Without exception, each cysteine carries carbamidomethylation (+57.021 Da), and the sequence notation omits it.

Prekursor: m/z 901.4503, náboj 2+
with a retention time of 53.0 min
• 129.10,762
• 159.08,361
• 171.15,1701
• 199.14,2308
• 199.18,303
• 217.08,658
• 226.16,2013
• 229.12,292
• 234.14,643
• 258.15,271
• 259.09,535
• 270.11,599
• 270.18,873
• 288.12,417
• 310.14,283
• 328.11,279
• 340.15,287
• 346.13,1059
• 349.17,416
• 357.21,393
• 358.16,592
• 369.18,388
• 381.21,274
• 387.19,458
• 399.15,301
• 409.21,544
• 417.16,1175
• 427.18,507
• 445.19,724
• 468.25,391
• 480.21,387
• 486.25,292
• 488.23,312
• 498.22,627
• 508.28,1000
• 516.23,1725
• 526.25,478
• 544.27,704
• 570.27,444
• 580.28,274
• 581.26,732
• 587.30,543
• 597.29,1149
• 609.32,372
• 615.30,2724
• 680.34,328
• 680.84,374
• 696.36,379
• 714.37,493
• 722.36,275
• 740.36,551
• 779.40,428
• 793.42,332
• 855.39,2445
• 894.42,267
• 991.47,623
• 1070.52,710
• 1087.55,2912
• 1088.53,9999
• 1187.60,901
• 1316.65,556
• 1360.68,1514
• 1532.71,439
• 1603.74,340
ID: VVASEEVPPDVVTMNSK via the M+1 peak
P(correct): 85%
Monoisotopic mass: 1799.8975 Da | Backbone bonds with an ion: 8 of 16 | Order taken from the database: P8-V12, T13-N15, S16-K17
Fragment assignments:
  129.10 y1-H2O
  171.15 a2
  199.14 b2
  234.14 y2
  258.15 int. VAS
  270.11 int. ASE-H2O
  270.18 b3
  288.12 int. ASE
  310.14 int. PPD
  328.11 int. SEE-H2O
  340.15 int. EEV-H2O
  346.13 int. SEE
  357.21 b4
  358.16 int. EEV
  387.19 int. VASE
  409.21 int. VPPD
  417.16 int. ASEE
  445.19 int. SEEV
  468.25 b5-H2O
  486.25 b5
  508.28 int. PPDVV
  580.28 y5
  587.30 a6
  597.29 b6-H2O
  609.32 int. PPDVVT
  615.30 b6
  696.36 b7-H2O
  714.37 b7
  1070.52 y10-NH3
  1087.55 y10

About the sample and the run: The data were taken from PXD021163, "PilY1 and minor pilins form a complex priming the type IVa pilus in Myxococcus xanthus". Sample: Myxococcus xanthus DK 1622. Sample details: strain: DK1622 derivative. Enzyme used for proteolysis: trypsin. Spectrometer: Q Exactive.